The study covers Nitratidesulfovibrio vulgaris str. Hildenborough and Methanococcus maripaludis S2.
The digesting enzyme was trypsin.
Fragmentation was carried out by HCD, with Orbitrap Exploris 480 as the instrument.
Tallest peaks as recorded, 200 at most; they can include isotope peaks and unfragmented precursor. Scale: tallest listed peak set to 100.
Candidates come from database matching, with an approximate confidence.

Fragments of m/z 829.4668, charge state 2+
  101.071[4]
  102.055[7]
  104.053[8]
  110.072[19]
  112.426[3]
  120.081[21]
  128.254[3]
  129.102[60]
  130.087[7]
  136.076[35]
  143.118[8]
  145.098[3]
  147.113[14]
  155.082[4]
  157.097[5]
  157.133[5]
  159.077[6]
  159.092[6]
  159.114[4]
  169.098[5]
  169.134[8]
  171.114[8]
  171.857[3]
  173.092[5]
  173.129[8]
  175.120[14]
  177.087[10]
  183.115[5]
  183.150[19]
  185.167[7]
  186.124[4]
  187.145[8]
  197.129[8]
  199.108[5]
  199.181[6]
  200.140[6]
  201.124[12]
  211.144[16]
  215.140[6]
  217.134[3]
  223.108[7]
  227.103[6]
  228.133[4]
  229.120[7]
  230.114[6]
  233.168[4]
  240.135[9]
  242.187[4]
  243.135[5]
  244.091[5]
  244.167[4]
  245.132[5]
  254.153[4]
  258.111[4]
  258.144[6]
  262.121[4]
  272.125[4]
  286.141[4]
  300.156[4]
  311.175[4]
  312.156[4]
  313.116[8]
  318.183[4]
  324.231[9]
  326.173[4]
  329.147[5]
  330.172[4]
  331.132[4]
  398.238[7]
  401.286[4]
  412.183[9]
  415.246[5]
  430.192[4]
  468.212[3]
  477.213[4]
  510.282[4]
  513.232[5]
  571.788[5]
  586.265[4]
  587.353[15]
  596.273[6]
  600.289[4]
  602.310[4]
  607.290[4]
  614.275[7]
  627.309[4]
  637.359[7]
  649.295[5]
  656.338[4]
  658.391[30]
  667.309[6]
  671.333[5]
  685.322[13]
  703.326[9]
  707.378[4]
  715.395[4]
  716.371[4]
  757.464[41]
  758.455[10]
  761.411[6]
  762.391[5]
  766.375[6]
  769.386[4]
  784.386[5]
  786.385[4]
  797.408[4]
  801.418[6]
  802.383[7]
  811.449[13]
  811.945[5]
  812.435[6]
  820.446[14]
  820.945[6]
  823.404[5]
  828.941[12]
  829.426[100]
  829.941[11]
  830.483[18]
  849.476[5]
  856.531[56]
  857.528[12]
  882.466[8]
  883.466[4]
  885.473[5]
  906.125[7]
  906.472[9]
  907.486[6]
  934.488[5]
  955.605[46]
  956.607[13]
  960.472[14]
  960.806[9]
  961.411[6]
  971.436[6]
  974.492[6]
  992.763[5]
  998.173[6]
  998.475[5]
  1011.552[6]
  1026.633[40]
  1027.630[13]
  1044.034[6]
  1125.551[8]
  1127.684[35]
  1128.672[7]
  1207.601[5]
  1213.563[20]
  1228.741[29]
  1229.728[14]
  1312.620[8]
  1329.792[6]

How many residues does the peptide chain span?
17 amino acid residues.

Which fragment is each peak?
m/z 102.055: Imm-E
m/z 129.102: a2
m/z 143.118: internal-AV-CO
m/z 145.098: internal-TA-CO
m/z 155.082: internal-TA-H2O
m/z 157.097: b2
m/z 159.077: internal-GT
m/z 171.114: internal-AV
m/z 173.092: internal-TA
m/z 175.120: y1
m/z 215.140: internal-EL-CO
m/z 228.133: internal-VAG
m/z 243.135: internal-EL
m/z 258.111: internal-AGE
m/z 272.125: b3
m/z 300.156: internal-GEL
m/z 329.147: b4
m/z 401.286: y3
m/z 412.183: b5-H2O
m/z 430.192: b5
m/z 513.232: b6-H2O
m/z 587.353: y5
m/z 614.275: b7-H2O
m/z 658.391: y6
m/z 685.322: b8-H2O
m/z 703.326: b8
m/z 757.464: y7
m/z 784.386: b9-H2O
m/z 820.446: p-H2O(2+)
m/z 820.945: p-H2O(2+) iso1
m/z 856.531: y8
m/z 857.528: y8 iso1
m/z 955.605: y9
m/z 956.607: y9 iso1
m/z 1026.633: y10
m/z 1027.630: y10 iso1
m/z 1127.684: y11
m/z 1228.741: y12
m/z 1329.792: y13

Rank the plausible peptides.
1) VGDGTTTAVVVAGELLR (very high)

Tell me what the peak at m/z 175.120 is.
The peak at m/z 175.120 is y1: the last residue (R), charge 1+.

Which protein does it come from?
Thermosome subunit (H0S71_04300, A0A7J9S155, Methanococcus maripaludis), residues 89 to 105 (other genes whose proteins hold it: 3).